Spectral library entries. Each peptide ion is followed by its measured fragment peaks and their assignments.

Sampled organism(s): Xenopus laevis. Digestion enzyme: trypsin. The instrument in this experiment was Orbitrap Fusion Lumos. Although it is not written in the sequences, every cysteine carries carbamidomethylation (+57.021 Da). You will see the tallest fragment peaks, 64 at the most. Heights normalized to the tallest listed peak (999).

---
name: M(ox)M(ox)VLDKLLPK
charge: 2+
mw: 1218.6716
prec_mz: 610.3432
productMz: [120.080, 127.520, 129.102, 129.111, 130.086, 135.536, 136.076, 139.883, 141.511, 147.112, 149.045, 157.133, 167.055, 187.109, 201.124, 203.084, 214.053, 221.085, 226.155, 231.079, 239.095, 240.137, 243.133, 244.165, 281.051, 285.010, 286.608, 295.078, 299.062, 330.148, 331.087, 355.070, 371.106, 373.082, 394.148, 400.983, 415.038, 418.995, 460.404, 469.937, 489.056, 546.344, 578.344, 583.380, 682.438, 713.459, 826.540, 863.449, 912.523, 913.546, 925.609, 976.516]
rel: [16, 10, 51, 11, 13, 12, 17, 12, 11, 33, 28, 12, 58, 13, 16, 41, 18, 51, 54, 33, 230, 19, 20, 291, 18, 82, 15, 53, 185, 40, 16, 999, 25, 40, 31, 24, 72, 52, 18, 16, 32, 39, 151, 29, 18, 29, 42, 23, 48, 17, 39, 52]
annotation: [null, null, "y1-H2O", null, "y1-NH3", null, null, null, null, "y1", null, null, null, null, null, null, null, null, "y2-H2O", "b2-CH4SO", null, null, null, "y2", null, null, null, "b2", null, "b3-CH4SO", null, null, null, null, "b3", null, null, null, null, null, null, null, "precursor-CH4SO 2+", null, null, "y6", "y7", "b7", "b8-CH4SO", null, "y8", "b8"]
Estimated confidence: 99%

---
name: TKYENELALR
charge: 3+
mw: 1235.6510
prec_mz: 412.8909
productMz: [102.055, 112.087, 115.087, 116.071, 120.081, 129.066, 129.102, 130.050, 136.076, 147.113, 156.113, 157.109, 157.134, 158.093, 159.093, 161.092, 175.119, 180.124, 181.098, 185.129, 195.113, 197.129, 199.072, 212.140, 216.098, 226.083, 230.150, 244.093, 265.119, 271.177, 281.187, 282.144, 288.204, 292.166, 293.114, 302.151, 310.140, 324.204, 330.973, 337.116, 341.183, 342.214, 342.998, 359.241, 375.203, 393.214, 407.156, 438.199, 449.203, 472.325, 504.246, 519.175, 522.254, 536.199, 583.357, 591.276, 601.263, 601.367, 619.271, 636.306, 730.308, 747.327, 748.320, 765.342]
rel: [285, 23, 20, 33, 54, 19, 350, 44, 362, 13, 35, 12, 140, 90, 12, 11, 568, 14, 13, 122, 29, 41, 17, 51, 14, 57, 111, 60, 72, 90, 16, 13, 276, 18, 70, 13, 13, 42, 18, 12, 14, 50, 13, 999, 29, 41, 41, 14, 24, 285, 18, 13, 35, 26, 26, 13, 18, 35, 28, 24, 13, 14, 27, 31]
annotation: ["E immonium", "R-NH3 immonium", null, null, null, null, null, null, "Y immonium", null, null, "y1-H2O", "int(LA-CO)", "y1-NH3", null, null, "y1", "y3 2+", null, "int(LA)", null, null, null, "b2-H2O", "int(EN-CO)", "int(EN-H2O)", "b2", "int(EN)", "int(YE-CO)", "y2-NH3", null, null, "y2", "int(KY)", "int(YE)", null, "b5-NH3 2+", null, null, null, null, "y3-NH3", null, "y3", "b3-H2O", "b3", "int(YEN)", null, null, "y4", "b4-H2O", null, "b4", "int(YENE)", "y5-H2O", null, null, "y5", "b5-NH3", "b5", null, "b6-H2O", "b6-NH3", "b6"]
Estimated confidence: 98%

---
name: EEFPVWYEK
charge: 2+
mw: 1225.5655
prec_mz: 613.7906
productMz: [102.055, 111.770, 116.224, 117.821, 120.080, 129.102, 130.086, 140.085, 144.723, 147.112, 157.133, 169.133, 178.294, 178.989, 185.128, 190.921, 195.076, 197.127, 213.087, 231.097, 241.083, 258.145, 259.092, 300.059, 355.068, 356.069, 357.068, 358.873, 359.066, 411.212, 439.221, 625.298, 675.314, 691.708, 724.367, 821.417, 968.479, 1164.116]
rel: [85, 54, 55, 54, 999, 115, 110, 75, 64, 228, 110, 304, 390, 68, 111, 84, 108, 109, 109, 283, 182, 90, 490, 91, 126, 219, 347, 87, 109, 327, 247, 382, 132, 92, 135, 750, 148, 96]
annotation: ["a1", null, null, null, "F immonium", "y1-H2O", "y1-NH3", null, null, "y1", null, "int(PV-CO)", null, null, null, null, null, "int(PV)", null, "a2", "b2-H2O", "y2-H2O", "b2", null, null, null, null, null, null, "y6 2+", "y3", "y4", "int(PVWYE)", null, "y5", "y6", "y7", null]
Estimated confidence: 99%

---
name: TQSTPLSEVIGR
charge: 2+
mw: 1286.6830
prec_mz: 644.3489
productMz: [119.072, 119.081, 124.888, 129.102, 131.953, 136.075, 155.722, 156.076, 171.077, 175.307, 178.049, 185.164, 186.086, 195.076, 202.119, 212.103, 213.087, 213.160, 230.087, 230.113, 232.141, 282.111, 299.135, 317.145, 365.148, 382.171, 400.183, 401.180, 418.194, 435.753, 444.293, 554.356, 573.335, 584.817, 600.378, 635.843, 660.366, 773.453, 870.504, 971.553, 1022.559, 1058.582]
rel: [22, 320, 19, 27, 23, 30, 22, 40, 25, 24, 35, 34, 37, 206, 38, 43, 54, 33, 38, 725, 73, 31, 102, 82, 40, 59, 154, 37, 39, 85, 43, 25, 48, 52, 31, 36, 92, 63, 999, 118, 51, 694]
annotation: [null, null, null, null, null, null, null, null, null, null, null, "int(VI-CO)", null, null, "a2", "b2-H2O", "b2-NH3", "int(VI)", null, "b2", "y2", null, "b3-H2O", "b3", null, null, "b4-H2O", null, "b4", "y8 2+", "y4", null, "y5", "y11-H2O 2+", null, null, "y6", "y7", "y8", "y9", null, "y10"]
Estimated confidence: 99%